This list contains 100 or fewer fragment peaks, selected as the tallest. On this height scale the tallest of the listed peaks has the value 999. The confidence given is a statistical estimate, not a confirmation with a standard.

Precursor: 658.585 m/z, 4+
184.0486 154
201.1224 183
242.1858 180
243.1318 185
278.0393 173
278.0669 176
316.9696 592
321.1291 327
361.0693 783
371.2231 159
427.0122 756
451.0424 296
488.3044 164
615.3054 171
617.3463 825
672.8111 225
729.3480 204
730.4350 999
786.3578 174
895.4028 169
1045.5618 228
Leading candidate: LKEN(+0.98)EEKLEDDLESDLLEDIIK
Certainty: favoured, 80%
Runners-up: none of these - outside chance, 20%
Observed mass: 2630.311 Da
What each peak is: [(488.3044, "y(4)"), (617.3463, "y(5) +E"), (730.4350, "y(6) +L"), (1045.5618, "y(9) +SDL"), (242.1858, "b(2) +LK"), (371.2231, "b(3) +E"), (615.3054, "b(5) +N(+0.98)E"), (672.8111, "b(11)++"), (729.3480, "b(12)++ +L"), (243.1318, "int LE")]

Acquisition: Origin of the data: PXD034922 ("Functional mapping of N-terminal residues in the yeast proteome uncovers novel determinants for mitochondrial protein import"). Biological source: Saccharomyces cerevisiae. The sample: strain: BY4741; material: cells; genotype: ARD1-protein A tagged; treatment: bait Ard1p (NatA); extract: IgG affinity purification of translating ribosomes (sel-TRAP). Digestion was done with trypsin. The fragmentation method was HCD, and the measurements were made on Q Exactive.